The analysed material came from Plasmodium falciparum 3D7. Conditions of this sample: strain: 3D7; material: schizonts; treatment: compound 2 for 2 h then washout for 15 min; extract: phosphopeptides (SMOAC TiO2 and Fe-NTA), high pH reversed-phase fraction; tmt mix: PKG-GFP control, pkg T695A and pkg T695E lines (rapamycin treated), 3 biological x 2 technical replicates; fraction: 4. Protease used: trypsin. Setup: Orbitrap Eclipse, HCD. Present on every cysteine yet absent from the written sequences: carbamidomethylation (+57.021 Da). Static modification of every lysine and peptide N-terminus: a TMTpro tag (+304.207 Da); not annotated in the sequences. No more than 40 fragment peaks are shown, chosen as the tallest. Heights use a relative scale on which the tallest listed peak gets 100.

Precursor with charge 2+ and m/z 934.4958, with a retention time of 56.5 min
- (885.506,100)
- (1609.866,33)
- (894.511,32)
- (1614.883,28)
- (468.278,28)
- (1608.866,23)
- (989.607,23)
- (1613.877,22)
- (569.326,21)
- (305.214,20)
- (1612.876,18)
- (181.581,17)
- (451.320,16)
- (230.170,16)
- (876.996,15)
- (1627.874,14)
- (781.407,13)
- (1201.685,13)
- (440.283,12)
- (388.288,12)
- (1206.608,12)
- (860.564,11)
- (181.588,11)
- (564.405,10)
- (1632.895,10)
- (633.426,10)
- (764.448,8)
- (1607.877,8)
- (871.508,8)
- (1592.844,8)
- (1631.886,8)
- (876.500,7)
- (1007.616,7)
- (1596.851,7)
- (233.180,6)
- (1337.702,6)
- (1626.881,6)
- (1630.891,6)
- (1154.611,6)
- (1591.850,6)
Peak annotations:
- y1+, 451.320
- y2+, 564.405
- b1+, 468.278
- b2+, 569.326
- b4+, 781.407
- y3-H3PO4+, 633.426
- y5-H3PO4+, 860.564
- y6-H3PO4+, 989.607
- y8-H3PO4+, 1201.685
- b8-H3PO4+, 1206.608
- a1+, 440.283
- precursor-H3PO4++, 885.506
- intact tag, 305.214
Assignment: YTPDEARS[+79.9663]LK
P(correct): 0.99
Competing matches: n/a
Elemental formula: C67[13C]14H133N16[15N]4O27P; Share of listed intensity explained: 45%; Bond coverage: 5 of 9; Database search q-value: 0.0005; From protein: Eukaryotic translation initiation factor 4C (PF3D7_1143400, Q8IHT2); Protein positions: 95-104; Species: Plasmodium falciparum; Measured neutral mass: 1866.977 Da; Residues whose order the peaks leave open: P3-D4, E5-S8